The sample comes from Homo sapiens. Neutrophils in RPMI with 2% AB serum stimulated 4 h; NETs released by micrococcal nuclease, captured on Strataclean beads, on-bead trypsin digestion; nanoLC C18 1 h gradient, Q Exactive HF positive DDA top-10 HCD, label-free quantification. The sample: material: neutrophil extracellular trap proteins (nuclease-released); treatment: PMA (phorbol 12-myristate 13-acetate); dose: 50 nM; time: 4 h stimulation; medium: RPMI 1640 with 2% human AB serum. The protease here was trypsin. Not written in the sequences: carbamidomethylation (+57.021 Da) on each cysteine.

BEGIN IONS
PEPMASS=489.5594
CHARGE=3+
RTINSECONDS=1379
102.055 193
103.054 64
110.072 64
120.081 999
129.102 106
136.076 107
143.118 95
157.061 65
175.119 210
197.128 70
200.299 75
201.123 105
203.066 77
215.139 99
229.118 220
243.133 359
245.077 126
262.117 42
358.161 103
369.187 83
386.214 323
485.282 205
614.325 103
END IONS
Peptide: SDFNQNFEVPNR
Match confidence: probable, 90%
Other contenders: none
Backbone bonds with an ion: 5 of 11; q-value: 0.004; Protein match: Myeloid cell nuclear differentiation antigen (MNDA, P41218); Protein's organism: Homo sapiens
Ion assignments: imm(E) = 102.06, imm(F) = 120.08, y1 = 175.12, VP internal = 197.13, EV-CO internal = 201.12, b2 = 203.07, EV internal = 229.12, FN internal = 262.12, y3-NH3 = 369.19, y3 = 386.21, y4 = 485.28, y5 = 614.33